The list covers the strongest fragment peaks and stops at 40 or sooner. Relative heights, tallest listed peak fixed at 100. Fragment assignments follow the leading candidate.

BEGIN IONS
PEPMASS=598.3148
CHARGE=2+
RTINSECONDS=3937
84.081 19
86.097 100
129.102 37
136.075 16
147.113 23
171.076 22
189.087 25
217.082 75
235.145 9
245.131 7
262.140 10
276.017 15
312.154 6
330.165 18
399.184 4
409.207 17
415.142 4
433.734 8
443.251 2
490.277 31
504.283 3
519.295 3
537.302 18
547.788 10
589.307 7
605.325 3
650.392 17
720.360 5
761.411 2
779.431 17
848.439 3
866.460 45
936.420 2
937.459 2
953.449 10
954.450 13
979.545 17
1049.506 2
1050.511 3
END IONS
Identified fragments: 147.113 [y1 +K], 262.140 [y2 +D], 409.207 [y3 +F], 537.302 [y4 +K], 650.392 [y5 +I], 779.431 [y6 +E], 866.460 [y7 +S], 433.734 [y7^2], 979.545 [y8 +L], 490.277 [y8^2], 547.788 [y9^2 +D], 217.082 [b2 +TD], 330.165 [b3 +L], 1049.506 [b9], 129.102 [y1-18], 519.295 [y4-18], 761.411 [y6-18], 312.154 [b3-18], 399.184 [b4-18], 189.087 [a2], 589.307 [p-18^2], 443.251 [internal LSEI], 504.283 [internal IKFD], 84.081 [K-17 immonium], 86.097 [L/I immonium]
Peptide call: TDLSEIKFDK
Reliability: very high
Molecular formula: C53H86N12O19 | Intensity explained: 82% | Backbone bonds with an ion: 9 of 9 | Precursor neutral mass: 1194.615 Da | Order not shown by the fragments: none

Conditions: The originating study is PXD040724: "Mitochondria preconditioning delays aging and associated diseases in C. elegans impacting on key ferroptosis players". Organism(s): Caenorhabditis elegans. Recorded for this sample: material: whole worms; extract: tryptic digest of worm lysate. The digest was prepared with trypsin. The instrument used was Q Exactive.